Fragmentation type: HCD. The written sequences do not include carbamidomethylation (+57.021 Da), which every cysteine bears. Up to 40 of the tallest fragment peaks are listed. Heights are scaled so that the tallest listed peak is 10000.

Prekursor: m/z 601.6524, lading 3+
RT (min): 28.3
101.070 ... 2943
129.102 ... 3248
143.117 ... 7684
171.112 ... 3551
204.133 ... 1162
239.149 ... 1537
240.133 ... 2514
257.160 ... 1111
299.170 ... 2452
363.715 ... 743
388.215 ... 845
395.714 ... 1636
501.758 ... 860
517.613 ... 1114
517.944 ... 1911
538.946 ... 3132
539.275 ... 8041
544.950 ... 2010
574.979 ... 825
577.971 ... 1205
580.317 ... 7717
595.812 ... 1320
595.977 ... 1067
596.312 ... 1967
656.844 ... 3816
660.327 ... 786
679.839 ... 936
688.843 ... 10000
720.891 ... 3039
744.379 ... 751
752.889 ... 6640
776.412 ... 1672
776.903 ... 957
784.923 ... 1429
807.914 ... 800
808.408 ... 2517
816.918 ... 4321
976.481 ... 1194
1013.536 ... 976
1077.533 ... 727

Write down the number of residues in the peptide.
17 amino acid residues.

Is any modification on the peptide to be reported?
Yes, oxidation on M13.

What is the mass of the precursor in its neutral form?
1801.935 Da. Working: subtract the proton mass 1.00728 from the m/z, then multiply by 3.

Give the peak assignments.
mz,ion
101.070,imm(Q)
129.102,y1-H2O
143.117,a2
171.112,b2
204.133,y2
257.160,QK internal
299.170,b3
363.715,y7-CH4SO++
388.215,y4
395.714,y7++
539.275,y10++
544.950,y15+++
577.971,y16+++
580.317,parent-CH4SO+++
595.812,y11++
595.977,parent-NH3+++
596.312,parent-NH3+++ M+1
656.844,y13-CH4SO++
660.327,y12++
679.839,y13-H2O++
688.843,y13++
720.891,y14-CH4SO++
744.379,y14-NH3++
752.889,y14++
784.923,y15-CH4SO++
807.914,y15-H2O++
808.408,y15-NH3++
816.918,y15++
976.481,y9
1013.536,y10-CH4SO
1077.533,y10

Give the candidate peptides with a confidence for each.
AVQKGELTGEVRM[Oxidation]PSGK (99%)